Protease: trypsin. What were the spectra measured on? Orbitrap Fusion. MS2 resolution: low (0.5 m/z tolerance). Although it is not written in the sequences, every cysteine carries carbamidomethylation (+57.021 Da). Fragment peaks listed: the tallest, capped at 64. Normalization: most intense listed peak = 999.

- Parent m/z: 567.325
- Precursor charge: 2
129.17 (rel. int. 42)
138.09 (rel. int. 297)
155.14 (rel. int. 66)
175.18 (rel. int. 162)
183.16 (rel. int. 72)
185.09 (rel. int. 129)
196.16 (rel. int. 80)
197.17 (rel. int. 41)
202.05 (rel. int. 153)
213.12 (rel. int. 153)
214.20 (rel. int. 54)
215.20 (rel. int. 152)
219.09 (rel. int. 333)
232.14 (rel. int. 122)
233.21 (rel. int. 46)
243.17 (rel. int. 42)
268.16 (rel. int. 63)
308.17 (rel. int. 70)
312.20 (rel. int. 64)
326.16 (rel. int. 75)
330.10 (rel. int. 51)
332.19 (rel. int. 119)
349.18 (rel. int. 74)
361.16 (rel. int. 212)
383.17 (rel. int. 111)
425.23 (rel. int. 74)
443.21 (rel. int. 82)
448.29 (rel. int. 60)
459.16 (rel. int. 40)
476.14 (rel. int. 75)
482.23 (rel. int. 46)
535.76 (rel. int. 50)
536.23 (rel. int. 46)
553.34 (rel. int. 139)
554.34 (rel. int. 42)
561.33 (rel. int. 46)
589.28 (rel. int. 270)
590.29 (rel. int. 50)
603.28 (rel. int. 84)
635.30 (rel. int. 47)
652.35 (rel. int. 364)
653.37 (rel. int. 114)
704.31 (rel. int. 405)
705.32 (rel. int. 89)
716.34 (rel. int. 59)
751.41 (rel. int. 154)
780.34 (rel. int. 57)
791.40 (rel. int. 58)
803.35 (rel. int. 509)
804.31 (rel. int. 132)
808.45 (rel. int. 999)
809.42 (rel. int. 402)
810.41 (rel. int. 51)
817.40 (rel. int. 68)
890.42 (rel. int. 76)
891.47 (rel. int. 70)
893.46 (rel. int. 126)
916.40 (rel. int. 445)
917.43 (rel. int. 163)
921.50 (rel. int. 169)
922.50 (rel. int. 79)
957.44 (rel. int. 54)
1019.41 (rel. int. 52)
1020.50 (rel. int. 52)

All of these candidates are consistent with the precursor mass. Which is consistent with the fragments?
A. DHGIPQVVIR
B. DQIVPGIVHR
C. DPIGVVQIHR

C, sequence DPIGVVQIHR. Matches (b and y ions) = 2 for A, 4 for B and 12 for C.

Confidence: 0.99
Peak labels: 808.45: y7+; 809.42: y7+ 13C; 652.35: y5+; 921.50: y8+; 175.18: y1+; 751.41: y6+; 213.12: b2+; 553.34: y4+; 185.09: a2+; 653.37: y5+ 13C; 383.17: b4+; 922.50: y8+ 13C; 326.16: b3+; 425.23: y3+; 308.17: b3-H2O+; 312.20: y2+; 791.40: y7-NH3+; 635.30: y5-NH3+; 536.23: y4-NH3+; 482.23: b5+; 554.34: y4+ 13C